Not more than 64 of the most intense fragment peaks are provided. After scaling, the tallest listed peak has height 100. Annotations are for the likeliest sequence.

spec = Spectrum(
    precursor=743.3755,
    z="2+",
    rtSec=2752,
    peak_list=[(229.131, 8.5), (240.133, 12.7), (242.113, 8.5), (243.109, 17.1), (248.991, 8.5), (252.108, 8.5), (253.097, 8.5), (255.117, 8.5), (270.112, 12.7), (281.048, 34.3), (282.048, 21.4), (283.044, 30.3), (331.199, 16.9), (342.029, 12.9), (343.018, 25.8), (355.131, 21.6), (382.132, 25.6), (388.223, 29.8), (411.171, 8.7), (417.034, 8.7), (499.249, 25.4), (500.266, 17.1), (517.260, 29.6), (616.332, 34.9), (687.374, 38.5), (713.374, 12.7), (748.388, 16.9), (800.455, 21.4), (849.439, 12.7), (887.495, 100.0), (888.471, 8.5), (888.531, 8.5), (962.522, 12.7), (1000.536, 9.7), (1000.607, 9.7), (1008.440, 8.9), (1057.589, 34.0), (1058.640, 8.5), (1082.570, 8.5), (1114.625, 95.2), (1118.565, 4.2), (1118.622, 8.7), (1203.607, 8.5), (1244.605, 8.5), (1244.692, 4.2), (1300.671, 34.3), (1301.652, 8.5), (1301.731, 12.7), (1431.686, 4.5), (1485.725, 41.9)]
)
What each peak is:
331.199: y(3)
388.223: y(4)
517.260: y(5)
616.332: y(6)
687.374: y(7)
800.455: y(8)
887.495: y(9)
1057.589: y(11)
1114.625: y(12)
1300.671: y(14)
243.109: b(3)
499.249: y(5)-H2O
355.131: b(4)-NH3
242.113: int GPS
Top candidate: NAGEGGLSLAVEGPSK - highly likely, 90%
Precursor mass error: -7.2 ppm; Matched intensity: 52%; Cleavages seen: 11 of 15; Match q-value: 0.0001; Observed mass: 1484.736 Da

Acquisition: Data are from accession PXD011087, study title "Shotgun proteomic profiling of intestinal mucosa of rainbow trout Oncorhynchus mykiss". Organism: Oncorhynchus mykiss. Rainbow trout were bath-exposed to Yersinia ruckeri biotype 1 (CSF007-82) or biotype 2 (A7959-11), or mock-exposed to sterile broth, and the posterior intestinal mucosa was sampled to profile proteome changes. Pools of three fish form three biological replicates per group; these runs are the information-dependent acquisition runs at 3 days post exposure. Sample conditions: material: posterior intestinal mucosa; treatment: mock exposure (sterile tryptic soya broth); time: 3 days post exposure; extract: FASP tryptic digest. The sample was digested using trypsin. The data come from TripleTOF 5600.